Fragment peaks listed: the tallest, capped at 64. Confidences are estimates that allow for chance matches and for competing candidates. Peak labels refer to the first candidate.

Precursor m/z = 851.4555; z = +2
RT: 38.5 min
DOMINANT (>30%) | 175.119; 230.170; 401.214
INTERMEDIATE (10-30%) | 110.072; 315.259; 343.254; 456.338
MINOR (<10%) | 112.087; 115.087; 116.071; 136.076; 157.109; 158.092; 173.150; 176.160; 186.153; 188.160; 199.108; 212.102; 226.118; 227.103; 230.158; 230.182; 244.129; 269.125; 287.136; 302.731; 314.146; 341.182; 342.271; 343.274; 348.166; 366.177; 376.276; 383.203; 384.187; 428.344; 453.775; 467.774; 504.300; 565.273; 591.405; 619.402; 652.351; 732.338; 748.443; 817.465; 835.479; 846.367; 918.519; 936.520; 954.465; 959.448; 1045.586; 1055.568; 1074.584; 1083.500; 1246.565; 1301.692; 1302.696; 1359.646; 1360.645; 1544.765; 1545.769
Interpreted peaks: 401.21 is y3; 230.17 is tag ion; 175.12 is y1; 343.25 is b1; 315.26 is a1; 456.34 is b2; 110.07 is H immonium; 748.44 is b4; 227.10 is internal PE; 619.40 is b3; 384.19 is y3-NH3; 1302.70 is b9+i; 835.48 is b5; 199.11 is internal PE-CO; 1301.69 is b9; 918.52 is b6-H2O; 936.52 is b6; 383.20 is y3-H2O; 158.09 is y1-NH3; 112.09 is R-NH3 immonium; 366.18 is internal HLD; 954.47 is y8; 136.08 is Y immonium; 157.11 is y1-H2O; 287.14 is y2-NH3; 1359.65 is y11; 591.41 is a3; 428.34 is a2; 1246.57 is y10; 1083.50 is y9; 817.47 is b5-H2O; 1055.57 is b7-H2O
Sequence: (tmt)-ILYESTHLDPER 99%
Theoretical neutral mass: 1700.8936 Da | Mass error: +1.6 ppm | Source protein: Cytochrome c oxidase assembly protein COX20, mitochondrial (Cox20, Q9D7J4)

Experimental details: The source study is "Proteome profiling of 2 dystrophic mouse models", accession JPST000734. The origin of the sample is Mus musculus. The sample: strain: C57BL/6 background; material: tibialis anterior muscle; health: mixed: healthy and Duchenne muscular dystrophy models; multiplexed genotypes: wild type, mdx, mdx52 (3 mice each); fraction: IEF fraction 59. Protease: trypsin. The instrument was Q Exactive, and the fragmentation method was HCD.